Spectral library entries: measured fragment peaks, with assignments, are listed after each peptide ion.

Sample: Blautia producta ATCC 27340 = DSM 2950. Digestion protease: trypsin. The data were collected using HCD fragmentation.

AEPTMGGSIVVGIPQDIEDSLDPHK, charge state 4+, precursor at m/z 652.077
101.0708 6 imm. Q
102.0545 27 imm. E
110.0709 6 imm. H
115.0859 5
116.0700 12
120.0647 13
120.0802 8
129.1012 6 y1-H2O
130.0489 6
132.1010 19
136.0608 6
136.0744 16
143.1167 8
147.0750 7
147.1114 6 y1
148.0587 5
155.0803 6
156.0748 4
171.1112 8
173.0911 21 a2
173.1269 7
183.1482 6
184.1694 4
186.1224 13
187.1063 5
197.1264 12
198.1221 4
199.0702 5
199.1418 5
201.0856 20 b2
201.1213 11
203.0994 4
213.0856 9
215.1370 8
216.0967 7
217.1168 6
226.1173 15
229.1175 4
229.1526 7
230.1112 26
231.0953 15
235.1165 16
243.1314 23
244.0902 5
244.1292 11
245.0752 4
245.1102 5
256.1633 9 internal VVG
284.1237 6
284.1669 6 y2
329.1799 10
337.2203 4
341.1425 23 internal PQD
363.2091 5 y3-H2O
368.1956 4
369.2096 5
372.1850 7
381.2206 47 y3
397.2042 5
454.2245 8 internal IPQD
465.2222 7 y12+++
513.2102 6
531.2238 7
583.2674 5 internal PQDIE
589.2566 5
612.2701 5
616.2859 4
626.2925 14
636.3640 13
644.3032 15
675.3326 4
680.3093 5
688.3257 8 y12-H2O++
688.8135 9 y12-NH3++
696.3613 6 y6
697.3276 100 y12++
713.2887 8 b8-H2O
725.3576 5
731.2958 13 b8
743.3632 16
749.3062 4
765.3304 5
782.3858 5 y14++
811.3826 10 y7
826.3698 8 b9-H2O
840.4448 4
862.5393 5
899.4592 6
940.4204 10 y8
943.4453 6 b10
1013.4346 27
1053.5103 8 y9
1088.5607 5
1168.5278 19 y10
1170.5065 6
1296.5872 8 y11
1393.6519 17 y12
1741.3021 4
1974.1431 4
1974.8372 4
Certainty: 99%